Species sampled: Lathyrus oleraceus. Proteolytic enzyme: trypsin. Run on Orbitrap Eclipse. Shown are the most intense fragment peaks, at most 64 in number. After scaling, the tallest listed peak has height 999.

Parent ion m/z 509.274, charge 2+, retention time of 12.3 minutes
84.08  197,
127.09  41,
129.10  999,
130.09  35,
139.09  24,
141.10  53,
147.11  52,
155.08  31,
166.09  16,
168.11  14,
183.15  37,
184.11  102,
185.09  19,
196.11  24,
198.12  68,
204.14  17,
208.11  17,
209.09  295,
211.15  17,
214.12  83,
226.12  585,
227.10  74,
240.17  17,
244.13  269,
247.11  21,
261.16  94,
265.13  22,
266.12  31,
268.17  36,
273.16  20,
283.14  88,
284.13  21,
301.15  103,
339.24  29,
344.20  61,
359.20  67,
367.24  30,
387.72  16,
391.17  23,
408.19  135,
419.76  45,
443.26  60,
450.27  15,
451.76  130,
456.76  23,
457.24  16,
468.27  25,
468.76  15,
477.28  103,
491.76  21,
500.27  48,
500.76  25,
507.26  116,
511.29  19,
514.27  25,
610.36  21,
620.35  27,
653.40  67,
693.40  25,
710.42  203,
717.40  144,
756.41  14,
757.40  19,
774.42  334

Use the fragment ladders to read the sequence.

Taking the precursor at m/z 509.274 with its charge of 2+, we get a neutral mass of 1016.533 Da.

For the y series, read from the C-terminus and start from water plus a proton (19.018):
y1 147.11: +128.09 = K
y2 261.16: +114.05 = N
y3 408.19: +147.03 = M(+15.99)
y4 507.26: +99.07 = V
y5 620.35: +113.09 = L/I
y6 717.40: +97.05 = P
y7 774.42: +57.02 = G
How far from the last y ion to MH+? 243.12 = a gap (could be D + K, or G + W, or R + S, in either order)

b series from the N-terminal end, starting value H+ (1.007):
b2 244.13: +243.12 = a gap (could be D + K, or R + S, in either order)
b3 301.15: +57.02 = G
b5 511.29: +210.14 = a gap (could be L/I + P, in either order)
b6 610.36: +99.07 = V
b7 757.40: +147.04 = M(+15.99)
Last b -> MH+ - H2O (whole peptide): 242.13 = a gap (could be E + L/I, or K + N, in either order)

These steps get as far as {243.12}GPLVM(ox)NK, leaving the gaps open. Read L as L or I.

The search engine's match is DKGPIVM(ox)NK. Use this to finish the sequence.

- DK: calculated 243.122, observed 243.12
The whole peptide comes to 1016.532 Da, against 1016.533 measured.

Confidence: 99%
Peak annotations:
147.11 → y1
261.16 → y2
408.19 → y3
507.26 → y4
620.35 → y5
717.40 → y6
359.20 → y6(2+)
774.42 → y7
387.72 → y7(2+)
451.76 → y8(2+)
244.13 → b2
301.15 → b3
511.29 → b5
610.36 → b6
757.40 → b7
129.10 → y1-H2O
130.09 → y1-NH3
344.20 → y3-CH4SO
391.17 → y3-NH3
443.26 → y4-CH4SO
653.40 → y6-CH4SO
710.42 → y7-CH4SO
419.76 → y8-CH4SO(2+)
226.12 → b2-H2O
227.10 → b2-NH3
283.14 → b3-H2O
284.13 → b3-NH3
693.40 → b7-CH4SO
273.16 → a3
477.28 → prec-CH4SO(2+)
500.27 → prec-H2O(2+)
500.76 → prec-NH3(2+)
127.09 → int GP-CO
155.08 → int GP
183.15 → int PI-CO
211.15 → int PI
247.11 → int VM(ox)
268.17 → int GPI
367.24 → int GPIV
84.08 → K-NH3 immonium